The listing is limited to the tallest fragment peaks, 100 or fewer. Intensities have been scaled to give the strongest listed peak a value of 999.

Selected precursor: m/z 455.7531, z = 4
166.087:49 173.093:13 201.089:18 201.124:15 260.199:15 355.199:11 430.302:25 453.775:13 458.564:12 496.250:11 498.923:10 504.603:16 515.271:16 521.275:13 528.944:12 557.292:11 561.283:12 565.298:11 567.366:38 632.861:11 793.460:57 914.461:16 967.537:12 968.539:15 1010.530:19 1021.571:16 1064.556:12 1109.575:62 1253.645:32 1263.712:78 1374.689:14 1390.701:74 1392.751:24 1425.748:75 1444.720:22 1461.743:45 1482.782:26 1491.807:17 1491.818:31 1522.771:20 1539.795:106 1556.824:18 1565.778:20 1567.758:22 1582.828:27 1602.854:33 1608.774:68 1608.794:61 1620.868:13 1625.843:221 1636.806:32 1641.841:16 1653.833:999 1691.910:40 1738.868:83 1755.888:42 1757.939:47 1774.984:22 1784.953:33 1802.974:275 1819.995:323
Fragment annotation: {"1820.00": "p", "1263.71": "y11", "1390.70": "b12", "793.46": "y7", "1461.74": "b13", "1691.91": "y15", "567.37": "y5", "1602.85": "y14-H2O", "1253.65": "b11", "1491.82": "y13", "430.30": "y4", "1392.75": "y12", "1444.72": "b13-NH3", "1010.53": "b9-NH3", "1021.57": "y9", "914.46": "b8", "260.20": "y2", "1620.87": "y14", "453.78": "y8 2+", "557.29": "b5"}
Candidate peptides:
1) KAEVEGK[Carbamidomethyl]DLPEHAVLK, likely, 70%
Observed mass: 1818.983 Da

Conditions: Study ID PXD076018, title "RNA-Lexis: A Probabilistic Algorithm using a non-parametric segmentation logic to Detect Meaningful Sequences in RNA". organism=Homo sapiens. The proteins underwent trypsin digestion. The peptides were measured on Orbitrap Exploris 480. Charge deconvolution was applied to those fragments whose charge was readable.